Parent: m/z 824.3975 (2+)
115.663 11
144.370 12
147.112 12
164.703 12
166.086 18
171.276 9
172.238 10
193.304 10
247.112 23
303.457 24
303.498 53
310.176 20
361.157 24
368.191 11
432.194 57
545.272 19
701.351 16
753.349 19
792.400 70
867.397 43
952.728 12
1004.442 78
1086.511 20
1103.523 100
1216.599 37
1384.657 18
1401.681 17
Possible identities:
#1 VM[+15.9949]NAIVHNNNNTYK (prob. 99%)
PTMs: oxidation on M2
Elemental formula: C69H110N22O23S
Calculated monoisotopic mass: 1646.7835 Da
Precursor error: -1.8 ppm
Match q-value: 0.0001
Protein match: Copia protein (GIP, P04146)
Protein positions: 194-207
Observed mass: 1646.780 Da
Stretches of unproven order: V1-M2, N9-T12
Explained peaks:
y1: 147.112
y2: 310.176
y6: 753.349
y7: 867.397
y8: 1004.442
y9: 1103.523
y10: 1216.599
y12: 1401.681
y12++: 701.351
b2: 247.112
b3: 361.157
b4: 432.194
b5: 545.272
y9-NH3: 1086.511
y12-NH3: 1384.657
b4-CH4SO: 368.191
precursor-CH4SO++: 792.400

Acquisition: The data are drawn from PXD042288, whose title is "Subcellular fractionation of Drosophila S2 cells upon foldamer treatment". Material from Drosophila melanogaster was analysed. Experimental condition: material: cultured cells; medium: Schneider's Drosophila medium; time: 48 h. Digestion was done with trypsin. Acquisition: HCD on Q Exactive HF.